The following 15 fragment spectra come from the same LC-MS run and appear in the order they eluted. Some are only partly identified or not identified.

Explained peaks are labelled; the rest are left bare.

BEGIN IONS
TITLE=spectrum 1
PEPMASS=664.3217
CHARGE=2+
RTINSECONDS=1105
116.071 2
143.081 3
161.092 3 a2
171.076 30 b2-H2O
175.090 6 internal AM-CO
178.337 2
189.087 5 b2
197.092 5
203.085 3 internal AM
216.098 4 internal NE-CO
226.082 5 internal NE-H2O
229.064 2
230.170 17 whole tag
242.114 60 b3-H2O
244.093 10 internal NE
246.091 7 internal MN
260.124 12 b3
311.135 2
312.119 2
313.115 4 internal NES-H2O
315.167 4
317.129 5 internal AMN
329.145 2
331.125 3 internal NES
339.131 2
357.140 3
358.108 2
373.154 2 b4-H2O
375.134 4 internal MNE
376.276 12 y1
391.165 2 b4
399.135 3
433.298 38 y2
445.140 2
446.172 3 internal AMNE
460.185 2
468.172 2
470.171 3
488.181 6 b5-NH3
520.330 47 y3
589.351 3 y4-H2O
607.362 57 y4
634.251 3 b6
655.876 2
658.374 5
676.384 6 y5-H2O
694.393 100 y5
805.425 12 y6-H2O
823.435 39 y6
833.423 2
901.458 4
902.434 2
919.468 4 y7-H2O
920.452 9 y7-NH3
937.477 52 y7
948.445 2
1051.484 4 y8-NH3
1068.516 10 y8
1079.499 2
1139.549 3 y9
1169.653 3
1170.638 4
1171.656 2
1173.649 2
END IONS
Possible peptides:
* STAMNESSSGK(+229.16)	99%
Chemical formula: C49[13C]4H91N14[15N]O22S
Bonds covered: 9 of 10
Precursor neutral mass: 1326.629 Da
Stretches of unproven order: S1-T2

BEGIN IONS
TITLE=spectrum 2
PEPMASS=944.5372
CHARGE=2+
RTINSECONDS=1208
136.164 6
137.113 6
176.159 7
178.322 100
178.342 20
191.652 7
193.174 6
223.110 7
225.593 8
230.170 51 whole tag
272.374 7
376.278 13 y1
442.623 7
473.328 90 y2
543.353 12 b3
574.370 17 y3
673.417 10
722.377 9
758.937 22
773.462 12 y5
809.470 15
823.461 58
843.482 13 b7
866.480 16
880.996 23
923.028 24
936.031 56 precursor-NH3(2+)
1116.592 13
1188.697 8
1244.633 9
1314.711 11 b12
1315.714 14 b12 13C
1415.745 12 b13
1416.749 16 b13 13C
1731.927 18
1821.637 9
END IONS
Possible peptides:
* K(+229.16)GQGTAATGNQATPK(+229.16)	45%
* (+229.16)-KGQGTAATGNQATPK(+229.16)	35%
The doubt is over which residue is modified.
Precursor neutral mass: 1887.060 Da

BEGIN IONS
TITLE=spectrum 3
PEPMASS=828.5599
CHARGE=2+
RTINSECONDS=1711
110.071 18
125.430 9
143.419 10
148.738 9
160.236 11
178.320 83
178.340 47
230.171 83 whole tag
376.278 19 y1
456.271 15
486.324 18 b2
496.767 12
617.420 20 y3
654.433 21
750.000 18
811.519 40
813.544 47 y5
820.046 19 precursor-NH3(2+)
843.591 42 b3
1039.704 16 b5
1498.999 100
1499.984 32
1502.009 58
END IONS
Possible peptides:
* K(+229.16)QK(+229.16)PVLQK(+229.16)	50%
Precursor neutral mass: 1655.105 Da

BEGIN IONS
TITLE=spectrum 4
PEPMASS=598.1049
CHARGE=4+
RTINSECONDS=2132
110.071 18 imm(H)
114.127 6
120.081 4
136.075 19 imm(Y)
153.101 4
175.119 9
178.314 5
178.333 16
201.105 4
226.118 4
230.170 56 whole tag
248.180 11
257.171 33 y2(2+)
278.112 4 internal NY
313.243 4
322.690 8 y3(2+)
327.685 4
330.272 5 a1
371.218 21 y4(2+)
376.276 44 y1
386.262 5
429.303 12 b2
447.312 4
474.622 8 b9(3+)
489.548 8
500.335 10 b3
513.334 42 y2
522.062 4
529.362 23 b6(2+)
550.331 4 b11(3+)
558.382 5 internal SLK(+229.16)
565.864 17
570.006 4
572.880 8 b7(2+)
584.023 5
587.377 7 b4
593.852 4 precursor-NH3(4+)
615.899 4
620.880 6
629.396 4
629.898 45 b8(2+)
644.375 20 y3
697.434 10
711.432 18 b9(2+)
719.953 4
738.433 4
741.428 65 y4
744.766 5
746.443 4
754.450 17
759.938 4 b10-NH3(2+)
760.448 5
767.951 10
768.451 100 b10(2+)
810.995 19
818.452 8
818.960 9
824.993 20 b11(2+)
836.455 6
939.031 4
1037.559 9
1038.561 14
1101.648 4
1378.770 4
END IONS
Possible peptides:
* K(+229.16)AASLK(+229.16)SNYNLPMHK(+229.16)	55%
* (+229.16)-KAASLK(+229.16)SNYNLPMHK(+229.16)	40%
The doubt is over which residue is modified.
Precursor neutral mass: 2388.390 Da

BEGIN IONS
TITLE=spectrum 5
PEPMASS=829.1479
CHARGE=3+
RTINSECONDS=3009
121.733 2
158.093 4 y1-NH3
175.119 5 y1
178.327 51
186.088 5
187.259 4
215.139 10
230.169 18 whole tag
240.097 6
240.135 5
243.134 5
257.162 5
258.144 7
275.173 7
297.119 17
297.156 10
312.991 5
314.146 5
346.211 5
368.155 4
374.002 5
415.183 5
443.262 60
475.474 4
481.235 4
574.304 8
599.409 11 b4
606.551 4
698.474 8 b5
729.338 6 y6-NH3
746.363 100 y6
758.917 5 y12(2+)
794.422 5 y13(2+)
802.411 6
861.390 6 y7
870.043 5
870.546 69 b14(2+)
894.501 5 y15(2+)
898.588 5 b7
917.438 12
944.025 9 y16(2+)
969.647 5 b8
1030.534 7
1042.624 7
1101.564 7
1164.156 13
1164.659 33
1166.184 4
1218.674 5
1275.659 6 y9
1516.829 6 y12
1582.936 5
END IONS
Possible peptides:
* AGIK(+229.16)VTVAGLAGK(+229.16)DPVQC(+57.02)SR	90%
Chemical formula: C102[13C]8H191N29[15N]2O31S
Bonds covered: 8 of 19
Precursor neutral mass: 2484.422 Da
Stretches of unproven order: A1-K4, T6-V7, G9-A11, G12-K13, P15-S19

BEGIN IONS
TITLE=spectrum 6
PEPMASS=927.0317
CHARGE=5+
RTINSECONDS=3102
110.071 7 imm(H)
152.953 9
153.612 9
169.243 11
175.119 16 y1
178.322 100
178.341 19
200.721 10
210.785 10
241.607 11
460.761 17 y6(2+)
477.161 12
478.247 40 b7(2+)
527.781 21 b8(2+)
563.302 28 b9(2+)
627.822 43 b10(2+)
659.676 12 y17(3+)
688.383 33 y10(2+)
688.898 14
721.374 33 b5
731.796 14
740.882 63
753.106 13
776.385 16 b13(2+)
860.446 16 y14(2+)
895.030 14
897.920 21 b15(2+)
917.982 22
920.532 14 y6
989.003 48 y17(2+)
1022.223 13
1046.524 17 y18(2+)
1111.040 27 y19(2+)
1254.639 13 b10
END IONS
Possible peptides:
* (+229.16)-TAMSTPHVAEPAENEQDEQDEN(+0.98)GAEASADLRADAMAK(+229.16)DR picked at isotope +1	90%
Chemical formula: C182[13C]8H303N53[15N]2O75S2
Bonds covered: 14 of 38
Precursor neutral mass: 4630.122 Da (M+1 peak)
Stretches of unproven order: T1-T5, P6-H7, P11-E13, N14-E15, Q16-D20, G23-E25, A26-D29, L30-D33, A34-D38

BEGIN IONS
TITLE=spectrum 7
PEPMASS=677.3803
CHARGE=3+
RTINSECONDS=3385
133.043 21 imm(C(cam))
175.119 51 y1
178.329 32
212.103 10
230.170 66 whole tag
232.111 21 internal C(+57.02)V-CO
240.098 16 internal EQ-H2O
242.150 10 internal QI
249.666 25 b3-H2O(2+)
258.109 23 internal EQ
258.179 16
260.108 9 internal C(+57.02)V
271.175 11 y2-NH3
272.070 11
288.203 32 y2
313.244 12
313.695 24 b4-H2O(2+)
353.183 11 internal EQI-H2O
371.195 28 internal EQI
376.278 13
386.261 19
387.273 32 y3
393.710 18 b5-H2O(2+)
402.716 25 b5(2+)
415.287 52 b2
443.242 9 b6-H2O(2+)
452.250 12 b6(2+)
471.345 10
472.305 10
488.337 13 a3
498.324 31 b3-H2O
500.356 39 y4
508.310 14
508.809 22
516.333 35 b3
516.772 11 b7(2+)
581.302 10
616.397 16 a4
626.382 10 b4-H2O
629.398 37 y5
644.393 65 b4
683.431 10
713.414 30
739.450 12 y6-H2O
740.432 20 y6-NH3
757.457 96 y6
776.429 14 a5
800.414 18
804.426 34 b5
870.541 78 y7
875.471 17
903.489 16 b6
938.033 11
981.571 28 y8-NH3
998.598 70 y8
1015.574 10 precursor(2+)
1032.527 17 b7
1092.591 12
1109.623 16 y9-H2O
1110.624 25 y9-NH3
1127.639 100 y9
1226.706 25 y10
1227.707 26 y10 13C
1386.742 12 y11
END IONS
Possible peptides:
* K(+229.16)GTQC(+57.02)VEQIQELVLR	98%
Chemical formula: C84[13C]4H153N24[15N]O27S
Bonds covered: 13 of 14
Precursor neutral mass: 2029.119 Da
Stretches of unproven order: K1-G2

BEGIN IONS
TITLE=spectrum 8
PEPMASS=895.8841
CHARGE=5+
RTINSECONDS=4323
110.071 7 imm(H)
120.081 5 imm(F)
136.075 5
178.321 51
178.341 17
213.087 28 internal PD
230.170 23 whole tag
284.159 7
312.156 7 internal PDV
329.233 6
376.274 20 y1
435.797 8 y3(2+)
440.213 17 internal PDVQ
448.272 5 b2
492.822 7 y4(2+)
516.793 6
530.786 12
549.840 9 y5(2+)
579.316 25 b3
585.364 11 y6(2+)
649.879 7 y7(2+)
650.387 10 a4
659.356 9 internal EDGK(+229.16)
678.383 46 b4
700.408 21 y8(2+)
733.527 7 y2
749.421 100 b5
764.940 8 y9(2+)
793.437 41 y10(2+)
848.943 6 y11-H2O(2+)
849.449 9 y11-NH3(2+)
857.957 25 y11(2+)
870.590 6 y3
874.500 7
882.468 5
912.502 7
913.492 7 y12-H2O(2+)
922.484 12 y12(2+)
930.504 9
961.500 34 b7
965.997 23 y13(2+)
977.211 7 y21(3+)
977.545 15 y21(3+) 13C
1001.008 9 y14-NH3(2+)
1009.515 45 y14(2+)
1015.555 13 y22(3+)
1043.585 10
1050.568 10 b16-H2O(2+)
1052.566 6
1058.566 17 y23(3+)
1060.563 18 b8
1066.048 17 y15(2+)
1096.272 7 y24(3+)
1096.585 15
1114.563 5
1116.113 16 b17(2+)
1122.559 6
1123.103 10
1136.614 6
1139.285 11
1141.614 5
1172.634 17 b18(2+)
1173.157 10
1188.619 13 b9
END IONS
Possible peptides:
* (+229.16)-FAMVAPDVQIEDGK(+229.16)GTILISSEEGETEANNHK(+229.16)K(+229.16) picked at isotope +1	99%
Chemical formula: C184[13C]16H325N45[15N]4O63S
Bonds covered: 26 of 32
Precursor neutral mass: 4474.384 Da (M+1 peak)
Stretches of unproven order: F1-A2, P6-D7, G13-I17

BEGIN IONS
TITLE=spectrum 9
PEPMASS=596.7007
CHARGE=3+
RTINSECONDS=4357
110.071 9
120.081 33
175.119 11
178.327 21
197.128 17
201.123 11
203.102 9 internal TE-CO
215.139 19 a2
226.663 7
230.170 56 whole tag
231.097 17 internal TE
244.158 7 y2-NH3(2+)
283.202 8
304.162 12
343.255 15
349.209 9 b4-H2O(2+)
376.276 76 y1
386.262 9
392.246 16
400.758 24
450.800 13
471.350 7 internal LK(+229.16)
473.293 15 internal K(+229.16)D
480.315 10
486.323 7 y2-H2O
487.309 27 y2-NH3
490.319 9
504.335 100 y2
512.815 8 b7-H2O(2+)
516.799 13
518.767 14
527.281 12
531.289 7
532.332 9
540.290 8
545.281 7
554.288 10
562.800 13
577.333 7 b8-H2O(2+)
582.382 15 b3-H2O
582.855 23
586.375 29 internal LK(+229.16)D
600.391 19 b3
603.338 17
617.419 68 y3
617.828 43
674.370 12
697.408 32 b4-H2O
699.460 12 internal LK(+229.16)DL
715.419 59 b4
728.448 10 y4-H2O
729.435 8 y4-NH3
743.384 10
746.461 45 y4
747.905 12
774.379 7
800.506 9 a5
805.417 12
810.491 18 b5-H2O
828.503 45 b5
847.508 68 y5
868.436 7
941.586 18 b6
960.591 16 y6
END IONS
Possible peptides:
* ELK(+229.16)DLLTELQK(+229.16)	99%
Chemical formula: C75[13C]8H144N16[15N]2O24
Bonds covered: 8 of 10
Precursor neutral mass: 1787.080 Da
Stretches of unproven order: E1-K3

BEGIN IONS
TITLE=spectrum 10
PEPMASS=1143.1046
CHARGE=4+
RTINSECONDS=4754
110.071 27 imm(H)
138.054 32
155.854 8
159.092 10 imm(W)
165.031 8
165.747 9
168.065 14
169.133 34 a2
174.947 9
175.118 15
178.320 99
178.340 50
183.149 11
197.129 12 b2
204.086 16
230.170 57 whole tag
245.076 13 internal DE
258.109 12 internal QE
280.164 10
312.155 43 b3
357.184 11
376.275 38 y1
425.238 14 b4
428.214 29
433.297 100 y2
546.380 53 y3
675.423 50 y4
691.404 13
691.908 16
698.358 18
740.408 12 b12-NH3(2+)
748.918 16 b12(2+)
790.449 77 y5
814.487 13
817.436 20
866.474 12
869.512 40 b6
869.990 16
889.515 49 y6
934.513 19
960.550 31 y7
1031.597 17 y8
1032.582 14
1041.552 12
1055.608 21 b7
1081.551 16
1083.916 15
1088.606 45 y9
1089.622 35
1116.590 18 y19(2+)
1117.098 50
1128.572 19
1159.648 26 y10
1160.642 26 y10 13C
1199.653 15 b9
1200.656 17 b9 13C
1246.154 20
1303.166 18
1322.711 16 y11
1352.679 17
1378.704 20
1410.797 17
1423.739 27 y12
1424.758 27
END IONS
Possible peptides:
* PVDLSK(+229.16)WSGPLSLQEVDEQPQHPLHVTYAGAAVDELGK(+229.16)	99%
Chemical formula: C200[13C]8H324N50[15N]2O63
Bonds covered: 20 of 37
Precursor neutral mass: 4568.389 Da
Stretches of unproven order: P1-V2, S5-K6, S8-G9, P10-S12, L13-Q19, P20-V26

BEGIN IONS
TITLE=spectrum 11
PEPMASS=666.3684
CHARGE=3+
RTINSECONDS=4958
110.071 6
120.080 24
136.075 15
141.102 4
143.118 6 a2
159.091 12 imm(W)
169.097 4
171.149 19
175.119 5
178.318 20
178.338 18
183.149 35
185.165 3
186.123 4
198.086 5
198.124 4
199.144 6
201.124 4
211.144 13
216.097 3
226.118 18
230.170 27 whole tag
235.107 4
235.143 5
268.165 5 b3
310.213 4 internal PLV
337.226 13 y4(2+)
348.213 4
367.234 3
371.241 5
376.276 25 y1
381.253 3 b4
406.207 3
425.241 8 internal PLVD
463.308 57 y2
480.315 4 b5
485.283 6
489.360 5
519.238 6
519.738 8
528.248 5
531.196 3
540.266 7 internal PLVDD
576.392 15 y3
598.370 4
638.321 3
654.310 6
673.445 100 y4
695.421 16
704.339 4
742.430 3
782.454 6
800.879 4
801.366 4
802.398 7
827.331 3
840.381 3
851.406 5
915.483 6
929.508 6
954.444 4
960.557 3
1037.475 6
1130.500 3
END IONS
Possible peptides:
* GLPLVDDGGWNTVPISK(+229.16)	90%
Chemical formula: C88[13C]4H146N21[15N]O27
Bonds covered: 7 of 16
Precursor neutral mass: 1996.083 Da
Stretches of unproven order: G1-P3, D6-V13

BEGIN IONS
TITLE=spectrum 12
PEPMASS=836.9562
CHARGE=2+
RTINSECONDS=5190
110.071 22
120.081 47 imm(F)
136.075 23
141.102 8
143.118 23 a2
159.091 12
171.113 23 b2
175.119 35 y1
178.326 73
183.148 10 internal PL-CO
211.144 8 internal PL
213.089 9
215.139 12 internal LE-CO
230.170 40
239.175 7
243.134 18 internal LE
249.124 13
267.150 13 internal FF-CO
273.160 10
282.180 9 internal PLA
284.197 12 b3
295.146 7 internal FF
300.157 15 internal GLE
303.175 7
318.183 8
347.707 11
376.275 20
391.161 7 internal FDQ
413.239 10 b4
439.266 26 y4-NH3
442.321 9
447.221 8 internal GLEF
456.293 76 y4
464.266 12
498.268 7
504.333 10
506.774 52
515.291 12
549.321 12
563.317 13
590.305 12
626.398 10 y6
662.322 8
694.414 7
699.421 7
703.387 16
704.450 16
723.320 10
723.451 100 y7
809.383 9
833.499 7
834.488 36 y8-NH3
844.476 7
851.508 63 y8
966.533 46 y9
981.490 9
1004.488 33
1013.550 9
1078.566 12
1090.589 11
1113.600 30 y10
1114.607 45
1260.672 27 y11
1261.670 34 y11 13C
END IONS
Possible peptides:
* LGLEFFDQPAVPLAR	99%
Chemical formula: C79H121N19O21
Bonds covered: 10 of 14
Precursor neutral mass: 1671.898 Da
Stretches of unproven order: L1-G2, A10-V11, P12-A14

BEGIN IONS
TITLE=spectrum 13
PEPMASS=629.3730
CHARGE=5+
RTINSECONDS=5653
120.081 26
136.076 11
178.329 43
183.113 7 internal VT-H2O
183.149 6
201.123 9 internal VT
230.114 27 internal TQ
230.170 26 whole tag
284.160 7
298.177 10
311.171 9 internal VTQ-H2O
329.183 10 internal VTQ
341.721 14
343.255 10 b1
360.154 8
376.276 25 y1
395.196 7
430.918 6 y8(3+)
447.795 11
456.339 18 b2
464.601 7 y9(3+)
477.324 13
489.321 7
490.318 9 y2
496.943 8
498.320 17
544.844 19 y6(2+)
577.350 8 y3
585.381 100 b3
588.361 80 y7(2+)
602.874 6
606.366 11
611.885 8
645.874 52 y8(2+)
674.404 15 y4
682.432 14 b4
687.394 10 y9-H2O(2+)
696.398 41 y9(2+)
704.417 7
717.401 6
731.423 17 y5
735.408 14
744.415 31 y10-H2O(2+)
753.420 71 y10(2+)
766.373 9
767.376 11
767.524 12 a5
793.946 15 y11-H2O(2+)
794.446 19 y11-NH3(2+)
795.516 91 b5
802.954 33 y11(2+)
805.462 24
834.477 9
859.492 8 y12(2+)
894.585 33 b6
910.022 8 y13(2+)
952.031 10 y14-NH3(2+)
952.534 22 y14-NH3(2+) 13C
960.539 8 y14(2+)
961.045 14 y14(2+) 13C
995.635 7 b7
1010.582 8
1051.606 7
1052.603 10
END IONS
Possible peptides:
* (+229.16)-LLEPLVTQVTTLVNTN(+0.98)SK(+229.16)GPSNK(+229.16) picked at isotope +1	85%
Chemical formula: C131[13C]12H244N31[15N]3O43
Bonds covered: 21 of 22
Precursor neutral mass: 3141.829 Da (M+1 peak)
Stretches of unproven order: Q8-V9

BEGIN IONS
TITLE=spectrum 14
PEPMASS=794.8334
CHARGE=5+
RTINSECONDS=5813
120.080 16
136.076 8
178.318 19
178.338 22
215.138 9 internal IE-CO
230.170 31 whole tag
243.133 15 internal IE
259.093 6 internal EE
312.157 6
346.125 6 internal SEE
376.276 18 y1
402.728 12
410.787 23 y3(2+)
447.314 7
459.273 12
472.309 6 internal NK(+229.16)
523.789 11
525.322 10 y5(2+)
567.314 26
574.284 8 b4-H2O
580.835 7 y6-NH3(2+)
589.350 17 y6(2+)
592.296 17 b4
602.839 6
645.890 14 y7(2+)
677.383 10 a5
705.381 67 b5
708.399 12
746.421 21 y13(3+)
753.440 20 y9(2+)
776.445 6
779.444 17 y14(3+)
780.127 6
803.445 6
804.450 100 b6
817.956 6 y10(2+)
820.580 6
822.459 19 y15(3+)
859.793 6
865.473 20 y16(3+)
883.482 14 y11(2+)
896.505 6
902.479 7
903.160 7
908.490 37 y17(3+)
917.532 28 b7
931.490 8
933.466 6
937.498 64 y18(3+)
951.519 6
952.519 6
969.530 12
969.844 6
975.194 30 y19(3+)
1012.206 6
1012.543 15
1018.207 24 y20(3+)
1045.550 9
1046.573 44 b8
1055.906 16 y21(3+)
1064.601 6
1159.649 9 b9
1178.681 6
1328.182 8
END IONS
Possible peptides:
* (+229.16)-MGSSLVIEISEEEVNK(+229.16)MESQLQNDSK(+229.16)K(+229.16) picked at isotope +1	98%
Chemical formula: C158[13C]16H294N38[15N]4O57S2
Bonds covered: 19 of 26
Precursor neutral mass: 3969.131 Da (M+1 peak)
Stretches of unproven order: M1-S4, N15-K16, S19-Q20, N23-D24, S25-K26

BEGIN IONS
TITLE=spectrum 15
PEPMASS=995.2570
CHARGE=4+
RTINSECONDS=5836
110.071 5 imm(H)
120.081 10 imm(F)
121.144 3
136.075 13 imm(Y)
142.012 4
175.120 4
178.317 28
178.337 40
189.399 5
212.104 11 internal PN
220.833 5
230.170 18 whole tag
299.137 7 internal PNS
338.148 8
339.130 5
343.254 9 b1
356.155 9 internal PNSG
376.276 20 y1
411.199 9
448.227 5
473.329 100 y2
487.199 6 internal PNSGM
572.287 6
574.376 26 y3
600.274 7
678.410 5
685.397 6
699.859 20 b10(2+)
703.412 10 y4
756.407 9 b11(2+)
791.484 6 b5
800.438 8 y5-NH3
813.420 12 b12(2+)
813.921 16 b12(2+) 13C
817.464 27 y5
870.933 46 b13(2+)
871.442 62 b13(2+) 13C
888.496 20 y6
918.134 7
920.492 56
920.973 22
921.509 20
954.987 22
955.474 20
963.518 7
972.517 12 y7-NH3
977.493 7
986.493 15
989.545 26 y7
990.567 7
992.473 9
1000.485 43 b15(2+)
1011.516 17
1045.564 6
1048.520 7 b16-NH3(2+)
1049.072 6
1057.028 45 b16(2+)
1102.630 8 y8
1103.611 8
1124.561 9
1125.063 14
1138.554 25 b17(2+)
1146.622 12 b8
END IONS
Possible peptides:
* (+229.16)-IFTSLEPEHDLNDVC(+57.02)LYPNSGMLLTANETPK(+229.16) picked at isotope +1	98%
Chemical formula: C170[13C]8H280N40[15N]2O56S2
Bonds covered: 18 of 30
Precursor neutral mass: 3976.999 Da (M+1 peak)
Stretches of unproven order: F2-L5, E6-E8, H9-D10, V14-C15, P18-L23

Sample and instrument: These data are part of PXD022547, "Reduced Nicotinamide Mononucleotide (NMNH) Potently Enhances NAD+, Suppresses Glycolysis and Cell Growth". Species sampled: Homo sapiens. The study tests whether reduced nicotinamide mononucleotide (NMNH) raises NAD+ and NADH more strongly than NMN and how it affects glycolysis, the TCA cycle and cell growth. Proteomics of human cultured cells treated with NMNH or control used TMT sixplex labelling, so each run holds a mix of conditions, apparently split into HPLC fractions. Proteins extracted in 8 M urea, reduced, alkylated, trypsin digested 14 h, TMT sixplex labelled, pooled, desalted, HPLC fractionated; nano-LC-MS/MS on Orbitrap Fusion Lumos in data-dependent acquisition. Conditions of this sample: material: cultured cells. Proteolysis was carried out with trypsin. Acquisition details: instrument Orbitrap Fusion Lumos, fragmentation HCD.